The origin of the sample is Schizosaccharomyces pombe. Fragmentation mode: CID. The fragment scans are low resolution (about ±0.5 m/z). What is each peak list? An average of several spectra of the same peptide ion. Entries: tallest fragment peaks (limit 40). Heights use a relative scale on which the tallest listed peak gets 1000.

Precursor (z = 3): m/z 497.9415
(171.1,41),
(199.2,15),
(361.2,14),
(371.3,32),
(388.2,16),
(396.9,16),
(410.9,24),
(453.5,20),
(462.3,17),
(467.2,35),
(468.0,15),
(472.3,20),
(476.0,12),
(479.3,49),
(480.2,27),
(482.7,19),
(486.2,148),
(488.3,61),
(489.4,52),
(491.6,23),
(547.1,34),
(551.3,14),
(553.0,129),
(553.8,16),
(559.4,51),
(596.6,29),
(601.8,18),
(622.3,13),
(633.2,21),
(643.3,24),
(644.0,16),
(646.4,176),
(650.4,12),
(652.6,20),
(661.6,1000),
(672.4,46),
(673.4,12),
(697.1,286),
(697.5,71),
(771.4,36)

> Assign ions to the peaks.
b(2) (171.1), y(3) (371.3), b(8)^2 (410.9), y(10)^2 (553.0), y(5) (559.4), y(12)^2 (661.6), y(6) (672.4), y(6) M+1 (673.4), y(13)^2 (697.1), y(7) (771.4)

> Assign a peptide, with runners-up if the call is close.
VAGC[Carbamidomethyl]PHVVISTPVR (confidence 0.99)